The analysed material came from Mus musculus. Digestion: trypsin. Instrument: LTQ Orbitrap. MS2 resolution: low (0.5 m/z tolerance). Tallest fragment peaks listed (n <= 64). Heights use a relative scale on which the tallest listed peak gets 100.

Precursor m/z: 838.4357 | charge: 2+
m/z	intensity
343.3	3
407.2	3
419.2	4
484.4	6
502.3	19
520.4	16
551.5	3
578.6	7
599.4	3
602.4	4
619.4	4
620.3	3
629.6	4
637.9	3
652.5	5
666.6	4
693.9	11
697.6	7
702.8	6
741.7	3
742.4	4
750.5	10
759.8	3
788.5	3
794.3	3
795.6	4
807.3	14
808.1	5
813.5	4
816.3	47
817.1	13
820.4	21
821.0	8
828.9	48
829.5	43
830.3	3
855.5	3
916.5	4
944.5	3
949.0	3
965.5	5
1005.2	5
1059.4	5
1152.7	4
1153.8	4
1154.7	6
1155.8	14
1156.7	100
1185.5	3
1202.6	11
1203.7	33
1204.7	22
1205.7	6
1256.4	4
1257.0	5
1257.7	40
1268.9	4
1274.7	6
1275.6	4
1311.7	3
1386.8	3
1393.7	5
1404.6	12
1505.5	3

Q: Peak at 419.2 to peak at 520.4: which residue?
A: The gap equals 101.2 and corresponds to threonine (T), which has a residue mass of 101.0.

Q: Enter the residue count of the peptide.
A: It has 15 residues.

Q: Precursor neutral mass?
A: The calculation (m/z − 1.00728) × 2 returns 1674.857 Da.

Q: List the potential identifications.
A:
  TGLFTPDMAFETIVK(+6.02) (0.99)

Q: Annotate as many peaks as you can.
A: y10 = 1156.7; precursor-H2O++ = 829.5; y11 = 1257.7; b5-H2O = 502.3; b5 = 520.4; y12 = 1404.6; y12-H2O++ = 693.9; y13-H2O++ = 750.5; y7-H2O = 795.6; b4 = 419.2; y7 = 813.5; b9-H2O = 916.5; y11++ = 629.6; y6 = 742.4; b6-H2O = 599.4; b12 = 1311.7; y12-H2O = 1386.8; y8 = 944.5

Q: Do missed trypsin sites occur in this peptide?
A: There are none.

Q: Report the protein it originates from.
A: Dynamin-1 (Dnm1, P39053), residues 400 to 414.

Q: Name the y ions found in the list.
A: y6, y7, y8, y10, y11 and y12.